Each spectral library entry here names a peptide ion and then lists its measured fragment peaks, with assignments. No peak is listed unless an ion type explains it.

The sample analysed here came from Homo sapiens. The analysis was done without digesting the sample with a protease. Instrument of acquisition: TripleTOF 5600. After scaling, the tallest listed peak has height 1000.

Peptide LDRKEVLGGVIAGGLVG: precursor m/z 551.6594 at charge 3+
175.109; 158 y2
214.118; 41 internal GGV
228.135; 31 internal LGG
327.205; 64 y4-H2O
674.390; 29 b14-H2O^2
741.425; 31 b6
854.513; 30 b7
911.533; 30 b8
968.542; 78 b9
1067.626; 176 b10
1180.701; 104 b11
1251.706; 61 y14-NH3
1308.768; 36 b13
1365.797; 94 b14
1478.861; 1000 b15
1577.944; 130 b16
Probability: 99%

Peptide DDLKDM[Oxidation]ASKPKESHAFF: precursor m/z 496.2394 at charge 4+
110.073; 95 imm. H
120.082; 940 imm. F
166.087; 430 y1
191.118; 86 internal AF-CO
203.066; 337 a2
216.134; 120 internal SK
219.113; 69 internal AF
225.098; 103 internal SH
226.154; 98 internal KP
231.061; 352 b2
242.188; 66 internal LK
263.068; 104 internal DM[Oxidation]
313.156; 388 y2
334.107; 90 internal DM[Oxidation]A
354.143; 66 internal ESH
357.216; 57 internal DLK
425.178; 79 internal ESHA
454.232; 59 b4-H2O
482.240; 83 internal KESH
504.238; 71 y13^3
569.260; 59 b5-H2O
579.290; 271 internal PKESH
587.269; 113 b5
650.327; 484 internal PKESHA
865.436; 70 y7
962.474; 142 y8
1248.623; 94 y11
1510.700; 127 y13
1638.800; 310 y14
1641.802; 82 a15
1669.800; 342 b15
1751.882; 1000 y15
1788.871; 184 a16
1798.844; 127 b16-H2O
1816.863; 487 b16
1866.917; 236 y16
Probability: 99%

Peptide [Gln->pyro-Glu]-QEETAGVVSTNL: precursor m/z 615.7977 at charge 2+
213.090; 375 a2
241.079; 388 b2
246.148; 258 y2
342.128; 186 a3
352.117; 235 b3-H2O
370.122; 242 b3
416.207; 193 y4-H2O
434.230; 244 y4
453.163; 322 b4-H2O
471.170; 533 b4
524.198; 1000 b5-H2O
533.295; 624 y5
581.227; 212 b6-H2O
599.231; 641 b6
689.372; 237 y7
698.299; 616 b7
779.369; 223 b8-H2O
797.370; 229 b8
861.462; 203 y9
Probability: 99%